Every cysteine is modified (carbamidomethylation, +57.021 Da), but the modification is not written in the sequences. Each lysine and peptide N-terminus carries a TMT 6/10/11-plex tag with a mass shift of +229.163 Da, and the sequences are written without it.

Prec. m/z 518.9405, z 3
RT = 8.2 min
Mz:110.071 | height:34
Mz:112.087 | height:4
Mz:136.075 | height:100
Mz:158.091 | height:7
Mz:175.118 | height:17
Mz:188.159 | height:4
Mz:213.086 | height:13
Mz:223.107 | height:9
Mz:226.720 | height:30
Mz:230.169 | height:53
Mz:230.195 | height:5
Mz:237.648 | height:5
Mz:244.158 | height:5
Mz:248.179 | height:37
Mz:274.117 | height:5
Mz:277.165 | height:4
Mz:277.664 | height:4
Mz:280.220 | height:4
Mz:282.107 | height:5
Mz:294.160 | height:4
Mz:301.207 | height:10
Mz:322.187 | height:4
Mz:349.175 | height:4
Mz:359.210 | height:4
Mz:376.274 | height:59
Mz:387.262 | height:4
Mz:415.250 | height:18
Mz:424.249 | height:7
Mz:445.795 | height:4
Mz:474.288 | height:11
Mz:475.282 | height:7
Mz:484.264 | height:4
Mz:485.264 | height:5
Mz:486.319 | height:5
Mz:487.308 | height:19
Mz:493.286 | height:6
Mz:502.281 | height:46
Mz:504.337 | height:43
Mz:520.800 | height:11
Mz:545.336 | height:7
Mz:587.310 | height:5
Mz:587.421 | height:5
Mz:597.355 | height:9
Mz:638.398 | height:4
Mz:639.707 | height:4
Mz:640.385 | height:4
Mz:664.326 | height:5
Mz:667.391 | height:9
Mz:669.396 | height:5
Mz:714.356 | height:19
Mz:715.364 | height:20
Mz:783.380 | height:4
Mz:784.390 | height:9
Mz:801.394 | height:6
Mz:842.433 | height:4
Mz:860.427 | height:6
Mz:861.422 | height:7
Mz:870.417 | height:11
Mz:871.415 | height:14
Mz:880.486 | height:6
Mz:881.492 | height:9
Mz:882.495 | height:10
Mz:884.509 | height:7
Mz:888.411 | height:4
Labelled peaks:
  376.274 y1 +K
  504.337 y2 +Q
  667.391 y3 +Y
  301.207 b1 +A
  415.250 b2 +N
  502.281 b3 +S
  714.356 b5 +PD
  801.394 b6 +S
  888.411 b7 +S
  486.319 y2-H2O
  487.308 y2-NH3
  244.158 y2-NH3²⁺
  484.264 b3-H2O
  485.264 b3-NH3
  783.380 b6-H2O
  870.417 b7-H2O
  871.415 b7-NH3
  387.262 a2
  474.288 a3
  860.427 a7
  213.086 int PD
  136.075 immonium Y
  230.169 cleaved tag
  861.422 a7 M+1
Suggested sequence: ANSPDSSYQK (high, 99%)
Mods: only the fixed ones; Formula: C61[13C]8H109N15[15N]2O23; Calculated mass: 1553.8091 Da; Precursor error: -6.1 ppm; Precursor neutral mass: 1553.800 Da; Residues the ladder does not order: P4-D5

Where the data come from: Sample origin: Arabidopsis thaliana. The sample: material: whole seedlings. The digest was prepared with trypsin. Mass spectrometer Q Exactive, fragmentation HCD.